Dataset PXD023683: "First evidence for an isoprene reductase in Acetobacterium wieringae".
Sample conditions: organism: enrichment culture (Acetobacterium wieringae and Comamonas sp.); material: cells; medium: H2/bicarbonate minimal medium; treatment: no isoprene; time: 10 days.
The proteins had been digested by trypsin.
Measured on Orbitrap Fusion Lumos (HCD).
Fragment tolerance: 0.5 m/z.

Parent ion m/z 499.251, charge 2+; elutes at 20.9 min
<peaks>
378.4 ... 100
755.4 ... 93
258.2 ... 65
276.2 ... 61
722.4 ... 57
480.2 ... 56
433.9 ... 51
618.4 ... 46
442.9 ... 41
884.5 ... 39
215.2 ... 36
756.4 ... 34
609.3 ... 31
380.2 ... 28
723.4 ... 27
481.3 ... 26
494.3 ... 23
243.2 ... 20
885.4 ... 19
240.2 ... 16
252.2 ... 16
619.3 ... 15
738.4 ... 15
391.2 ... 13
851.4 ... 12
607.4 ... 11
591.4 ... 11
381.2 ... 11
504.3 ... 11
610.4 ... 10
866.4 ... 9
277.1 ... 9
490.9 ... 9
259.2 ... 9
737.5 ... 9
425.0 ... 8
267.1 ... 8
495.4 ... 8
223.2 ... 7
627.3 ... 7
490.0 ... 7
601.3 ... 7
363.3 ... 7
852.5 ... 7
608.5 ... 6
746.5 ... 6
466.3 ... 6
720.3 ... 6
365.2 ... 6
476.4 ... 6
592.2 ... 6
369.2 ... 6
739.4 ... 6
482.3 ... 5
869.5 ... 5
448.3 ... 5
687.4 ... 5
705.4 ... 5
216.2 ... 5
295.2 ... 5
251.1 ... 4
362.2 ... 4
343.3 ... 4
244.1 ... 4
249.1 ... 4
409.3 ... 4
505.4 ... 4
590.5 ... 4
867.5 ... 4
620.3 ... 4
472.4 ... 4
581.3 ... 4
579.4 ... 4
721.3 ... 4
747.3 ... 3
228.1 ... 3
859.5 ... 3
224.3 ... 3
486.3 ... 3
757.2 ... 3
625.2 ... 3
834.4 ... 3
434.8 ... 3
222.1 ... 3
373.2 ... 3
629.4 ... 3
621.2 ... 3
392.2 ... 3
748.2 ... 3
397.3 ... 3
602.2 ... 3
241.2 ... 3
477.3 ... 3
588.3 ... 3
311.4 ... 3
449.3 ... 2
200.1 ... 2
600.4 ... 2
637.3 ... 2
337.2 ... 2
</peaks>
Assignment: IEHNIDEK
Confidence: 99%
Chemical formula: C42H68N12O16
Monoisotopic mass: 996.4876 Da
Share of listed intensity explained: 63%
Cleavages seen: 7 of 7
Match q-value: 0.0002
Stretches of unproven order: none
Peak assignments: {"a2": 215.2, "b2": 243.2, "y2-H2O": 258.2, "y2": 276.2, "b3-H2O": 362.2, "y3-H2O": 373.2, "y6(2+)": 378.4, "b3": 380.2, "y3": 391.2, "y3 M+1": 392.2, "y7(2+)": 442.9, "b4-H2O": 476.4, "y4-H2O": 486.3, "b4": 494.3, "b4 M+1": 495.4, "y4": 504.3, "y4 M+1": 505.4, "y5-H2O": 600.4, "y5-NH3": 601.3, "y5-NH3 M+1": 602.2, "b5": 607.4, "y5": 618.4, "y5 M+1": 619.3, "b6-NH3": 705.4, "b6": 722.4, "b6 M+1": 723.4, "y6-NH3": 738.4, "y6-NH3 M+1": 739.4, "y6": 755.4, "y6 M+1": 756.4, "b7-NH3": 834.4, "b7": 851.4, "b7 M+1": 852.5, "y7-H2O": 866.4, "y7": 884.5, "y7 M+1": 885.4}